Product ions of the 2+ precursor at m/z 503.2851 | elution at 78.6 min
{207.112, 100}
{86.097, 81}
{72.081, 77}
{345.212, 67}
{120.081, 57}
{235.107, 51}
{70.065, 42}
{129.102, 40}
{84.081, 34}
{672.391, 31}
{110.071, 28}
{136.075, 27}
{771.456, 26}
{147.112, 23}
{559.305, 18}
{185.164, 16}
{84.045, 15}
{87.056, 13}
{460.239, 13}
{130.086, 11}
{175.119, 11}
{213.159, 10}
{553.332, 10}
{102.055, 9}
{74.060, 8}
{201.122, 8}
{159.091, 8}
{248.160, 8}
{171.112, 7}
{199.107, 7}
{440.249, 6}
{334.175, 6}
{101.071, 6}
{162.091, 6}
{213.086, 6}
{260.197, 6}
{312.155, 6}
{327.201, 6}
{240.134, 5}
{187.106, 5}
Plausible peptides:
  SFVIVDPTK | 0.99
PTMs: none | Molecular formula: C47H76N10O14 | Observed mass: 1004.556 Da | Order taken from the database: S1-F2
Peak identities: immonium P = 70.065 | immonium V = 72.081 | immonium T = 74.060 | immonium K-NH3 = 84.081 | immonium L/I = 86.097 | immonium F = 120.081 | y1-H2O = 129.102 | y1-NH3 = 130.086 | y1 = 147.112 | internal PT-CO = 171.112 | internal VI-CO = 185.164 | internal PT = 199.107 | a2 = 207.112 | internal DP = 213.086 | internal VI = 213.159 | b2 = 235.107 | y2 = 248.160 | internal VDP = 312.155 | y3-H2O = 327.201 | b3 = 334.175 | y3 = 345.212 | y4 = 460.239 | y5 = 559.305 | y6 = 672.391 | y7 = 771.456

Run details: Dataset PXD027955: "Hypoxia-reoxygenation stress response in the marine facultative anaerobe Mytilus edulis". Sampled organism(s): Mytilus edulis. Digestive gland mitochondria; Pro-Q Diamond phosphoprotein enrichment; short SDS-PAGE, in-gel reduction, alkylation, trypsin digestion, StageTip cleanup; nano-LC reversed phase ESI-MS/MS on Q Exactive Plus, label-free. The digesting enzyme was trypsin.